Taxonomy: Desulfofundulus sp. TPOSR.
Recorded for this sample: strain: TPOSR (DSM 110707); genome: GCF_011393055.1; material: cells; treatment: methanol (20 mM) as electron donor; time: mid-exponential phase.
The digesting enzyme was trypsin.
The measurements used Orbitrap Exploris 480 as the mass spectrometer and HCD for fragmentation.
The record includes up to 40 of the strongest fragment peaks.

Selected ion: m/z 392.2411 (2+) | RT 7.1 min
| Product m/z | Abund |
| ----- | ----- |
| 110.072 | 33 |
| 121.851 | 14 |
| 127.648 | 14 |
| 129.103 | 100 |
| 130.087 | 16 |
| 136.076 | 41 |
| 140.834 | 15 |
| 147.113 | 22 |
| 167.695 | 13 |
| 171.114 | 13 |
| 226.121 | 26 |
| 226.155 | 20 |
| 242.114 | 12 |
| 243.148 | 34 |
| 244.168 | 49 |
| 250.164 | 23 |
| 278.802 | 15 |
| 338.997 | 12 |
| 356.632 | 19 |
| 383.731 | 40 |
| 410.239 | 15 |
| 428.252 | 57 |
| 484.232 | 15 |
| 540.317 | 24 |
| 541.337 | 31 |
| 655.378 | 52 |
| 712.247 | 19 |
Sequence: KNIPSPK
Estimated probability: 99%
Close rivals: n/a
PTMs: none; Molecular formula: C35H62N10O10; Intensity explained: 65%; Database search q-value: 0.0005; Protein: [methyl-Co(III) methanol-specific corrinoid protein]:coenzyme M methyltransferase (SAMN02745219_02139, A0A1M6HX35); Measured neutral mass: 782.468 Da; Termini: one end was not made by the enzyme
Explained peaks: 129.103: y1-H2O; 428.252: y4; 655.378: y6; 244.168: y2; 383.731: precursor-NH3++; 243.148: b2; 541.337: y5; 226.121: b2-NH3; 540.317: b5; 147.113: y1; 226.155: y2-H2O; 130.087: y1-NH3; 410.239: y4-H2O